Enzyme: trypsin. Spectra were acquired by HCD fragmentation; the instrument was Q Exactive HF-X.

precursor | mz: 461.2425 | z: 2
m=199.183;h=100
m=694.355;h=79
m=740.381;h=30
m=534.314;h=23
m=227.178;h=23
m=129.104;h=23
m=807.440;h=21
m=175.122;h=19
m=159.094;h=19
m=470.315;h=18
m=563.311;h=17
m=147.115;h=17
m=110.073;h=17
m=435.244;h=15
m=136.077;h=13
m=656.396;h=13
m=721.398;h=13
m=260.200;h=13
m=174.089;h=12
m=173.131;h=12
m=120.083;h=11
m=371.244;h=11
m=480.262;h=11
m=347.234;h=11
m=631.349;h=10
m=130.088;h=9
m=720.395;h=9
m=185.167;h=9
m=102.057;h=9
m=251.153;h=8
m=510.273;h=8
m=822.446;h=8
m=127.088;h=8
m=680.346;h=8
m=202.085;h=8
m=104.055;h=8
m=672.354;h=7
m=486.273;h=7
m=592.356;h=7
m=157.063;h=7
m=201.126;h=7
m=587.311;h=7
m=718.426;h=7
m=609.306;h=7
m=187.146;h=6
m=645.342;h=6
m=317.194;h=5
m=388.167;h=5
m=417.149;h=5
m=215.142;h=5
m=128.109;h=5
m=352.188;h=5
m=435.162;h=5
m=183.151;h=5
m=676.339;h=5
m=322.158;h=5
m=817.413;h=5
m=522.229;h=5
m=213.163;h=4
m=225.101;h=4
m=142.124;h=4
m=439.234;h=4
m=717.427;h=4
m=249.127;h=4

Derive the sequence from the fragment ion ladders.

Since the precursor at m/z 461.2425 has charge 2+, its neutral mass is 920.470 Da.

The y series goes from the C-terminus, and its starting value is water plus a proton (19.018):
y1 175.122: +156.104 = R
y2 322.158: +147.036 = M(+15.99)
y3 435.244: +113.086 = L/I
y4 534.314: +99.070 = V
y5 720.395: +186.081 = W
Last y ion to MH+: 201.08 = a mass that would fit N + S

In the b series, reading runs from the N-terminus and begins at a proton (1.007):
b2 202.085: +201.078 = a mass that would fit N + S
b3 388.167: +186.082 = W

Sequence with mass gaps: [201.078]WVLM(+15.99)R. L is written for L/I.

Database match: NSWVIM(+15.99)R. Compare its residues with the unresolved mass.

NS accounts for the 201.078 gap (calc. 201.075).
Its calculated mass is 920.454 Da, and the precursor gives 920.470.

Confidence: 0.99
Marked peaks: 175.122 y1, 322.158 y2, 435.244 y3, 534.314 y4, 720.395 y5, 202.085 b2, 388.167 b3, 371.244 y3-CH4SO, 470.315 y4-CH4SO, 656.396 y5-CH4SO, 352.188 y5-NH3²⁺, 174.089 a2, 104.055 immonium M, 159.094 immonium W